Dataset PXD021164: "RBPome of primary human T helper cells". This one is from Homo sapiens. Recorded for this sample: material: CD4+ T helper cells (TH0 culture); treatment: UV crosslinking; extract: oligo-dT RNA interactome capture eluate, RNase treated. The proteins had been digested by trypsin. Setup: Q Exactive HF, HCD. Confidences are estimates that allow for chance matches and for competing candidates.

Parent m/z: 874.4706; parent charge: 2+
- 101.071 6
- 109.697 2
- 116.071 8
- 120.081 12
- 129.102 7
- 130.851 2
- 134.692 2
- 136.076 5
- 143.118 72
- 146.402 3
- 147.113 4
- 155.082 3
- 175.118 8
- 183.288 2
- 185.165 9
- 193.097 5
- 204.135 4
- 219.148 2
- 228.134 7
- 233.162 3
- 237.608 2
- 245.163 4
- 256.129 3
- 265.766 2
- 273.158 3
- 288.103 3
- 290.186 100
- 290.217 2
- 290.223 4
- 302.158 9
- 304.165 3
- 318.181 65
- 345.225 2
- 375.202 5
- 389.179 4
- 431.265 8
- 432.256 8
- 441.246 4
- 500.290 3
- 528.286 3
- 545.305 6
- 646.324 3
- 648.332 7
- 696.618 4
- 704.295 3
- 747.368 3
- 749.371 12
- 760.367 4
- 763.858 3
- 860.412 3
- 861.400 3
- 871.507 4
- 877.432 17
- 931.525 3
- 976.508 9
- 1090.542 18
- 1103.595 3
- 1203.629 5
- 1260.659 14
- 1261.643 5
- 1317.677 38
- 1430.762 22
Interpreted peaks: 175.118 is y1 +R, 345.225 is y3 +GL, 432.256 is y4 +S, 648.332 is y6 +SE, 749.371 is y7 +T, 877.432 is y8 +Q, 976.508 is y9 +V, 1090.542 is y10 +N, 1203.629 is y11 +L, 1260.659 is y12 +G, 1317.677 is y13 +G, 1430.762 is y14 +I, 318.181 is b2 +[Carbamidomethyl]-LF, 431.265 is b3 +I, 545.305 is b5 +GG, 871.507 is b8 +LNV, 860.412 is y8-NH3, 143.118 is a1, 290.186 is a2, 228.134 is internal-LN, 375.202 is internal-FIGG, 101.071 is immonium Q, 120.081 is immonium F
Peptide: [Carbamidomethyl]-LFIGGLNVQTSESGLR
Conf.: 65%